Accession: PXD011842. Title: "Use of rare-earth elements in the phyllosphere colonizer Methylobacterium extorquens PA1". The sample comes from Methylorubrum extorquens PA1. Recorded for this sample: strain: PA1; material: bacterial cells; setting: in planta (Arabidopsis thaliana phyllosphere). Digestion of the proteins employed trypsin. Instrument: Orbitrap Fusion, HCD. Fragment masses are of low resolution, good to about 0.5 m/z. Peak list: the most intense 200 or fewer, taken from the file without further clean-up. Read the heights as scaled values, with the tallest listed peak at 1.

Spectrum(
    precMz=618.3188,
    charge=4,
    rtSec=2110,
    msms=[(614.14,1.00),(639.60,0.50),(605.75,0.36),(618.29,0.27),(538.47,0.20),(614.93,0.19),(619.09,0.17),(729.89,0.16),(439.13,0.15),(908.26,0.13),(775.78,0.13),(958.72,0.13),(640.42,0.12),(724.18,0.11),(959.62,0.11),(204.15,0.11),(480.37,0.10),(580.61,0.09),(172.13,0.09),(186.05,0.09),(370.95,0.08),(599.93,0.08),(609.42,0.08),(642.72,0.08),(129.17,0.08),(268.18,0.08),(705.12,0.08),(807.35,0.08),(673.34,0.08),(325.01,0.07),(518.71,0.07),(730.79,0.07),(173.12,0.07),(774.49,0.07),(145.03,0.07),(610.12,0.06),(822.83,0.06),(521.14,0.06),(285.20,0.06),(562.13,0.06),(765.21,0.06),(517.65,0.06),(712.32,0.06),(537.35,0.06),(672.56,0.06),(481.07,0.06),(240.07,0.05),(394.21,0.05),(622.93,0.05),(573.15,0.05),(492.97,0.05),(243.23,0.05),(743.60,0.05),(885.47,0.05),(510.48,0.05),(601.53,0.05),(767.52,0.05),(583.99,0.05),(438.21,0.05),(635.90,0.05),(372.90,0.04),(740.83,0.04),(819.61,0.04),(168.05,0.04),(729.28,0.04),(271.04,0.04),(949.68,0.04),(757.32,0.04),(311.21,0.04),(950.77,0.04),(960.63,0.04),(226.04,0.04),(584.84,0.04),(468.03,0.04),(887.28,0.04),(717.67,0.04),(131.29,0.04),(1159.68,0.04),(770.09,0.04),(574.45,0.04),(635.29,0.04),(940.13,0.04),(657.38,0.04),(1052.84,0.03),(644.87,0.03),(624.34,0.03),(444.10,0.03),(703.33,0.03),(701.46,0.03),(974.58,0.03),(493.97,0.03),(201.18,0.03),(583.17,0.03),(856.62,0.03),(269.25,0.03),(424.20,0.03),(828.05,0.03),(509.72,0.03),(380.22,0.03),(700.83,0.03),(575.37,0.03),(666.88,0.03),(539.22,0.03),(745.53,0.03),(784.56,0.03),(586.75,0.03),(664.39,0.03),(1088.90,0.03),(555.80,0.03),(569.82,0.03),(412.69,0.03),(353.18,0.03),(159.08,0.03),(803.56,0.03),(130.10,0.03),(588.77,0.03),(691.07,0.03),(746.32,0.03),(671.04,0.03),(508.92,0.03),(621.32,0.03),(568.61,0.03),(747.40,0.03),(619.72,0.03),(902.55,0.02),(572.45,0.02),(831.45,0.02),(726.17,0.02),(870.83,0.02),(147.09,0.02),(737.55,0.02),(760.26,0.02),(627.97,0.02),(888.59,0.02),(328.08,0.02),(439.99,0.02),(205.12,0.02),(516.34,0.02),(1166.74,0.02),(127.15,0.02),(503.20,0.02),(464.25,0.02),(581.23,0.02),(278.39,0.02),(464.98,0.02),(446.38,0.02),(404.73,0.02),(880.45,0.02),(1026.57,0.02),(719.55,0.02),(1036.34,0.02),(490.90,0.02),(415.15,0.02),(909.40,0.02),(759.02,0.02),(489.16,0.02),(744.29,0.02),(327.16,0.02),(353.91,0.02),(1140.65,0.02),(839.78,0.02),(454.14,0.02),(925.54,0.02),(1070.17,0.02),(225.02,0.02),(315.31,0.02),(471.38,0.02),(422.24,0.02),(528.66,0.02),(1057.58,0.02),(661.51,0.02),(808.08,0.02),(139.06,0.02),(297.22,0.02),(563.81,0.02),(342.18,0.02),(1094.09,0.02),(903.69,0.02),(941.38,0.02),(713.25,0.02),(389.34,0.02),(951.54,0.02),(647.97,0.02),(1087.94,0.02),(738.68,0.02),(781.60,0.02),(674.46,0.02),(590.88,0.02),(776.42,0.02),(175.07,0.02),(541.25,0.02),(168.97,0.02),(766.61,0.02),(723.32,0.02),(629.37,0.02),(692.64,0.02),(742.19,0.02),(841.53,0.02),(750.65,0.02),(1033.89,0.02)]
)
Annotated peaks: 147.09 = y1, 204.15 = y2, 703.33 = y6, 774.49 = y7, 902.55 = y8, 480.37 = y9^2, 1159.68 = y11, 908.26 = y17^2, 605.75 = y17^3, 958.72 = y18^2, 639.60 = y18^3, 186.05 = b2, 285.20 = b3, 129.17 = y1-H2O, 268.18 = b3-NH3, 439.13 = b5-NH3, 614.14 = precursor-H2O^4, 439.99 = b5-NH3 13C, 903.69 = y8 13C
Sequence: QGVGNVTGNDKLQAEGKAQELEGK
Match confidence: confident, 99%
Modified residues: none | Chemical formula: C102H172N32O39 | Monoisotopic mass: 2469.2459 Da | Matched intensity: 29% | Bond coverage: 11 of 23 | Protein match: CsbD family protein (BK022_12065, A0A1S1P5K7) | Species: Methylorubrum extorquens | Neutral mass: 2469.246 Da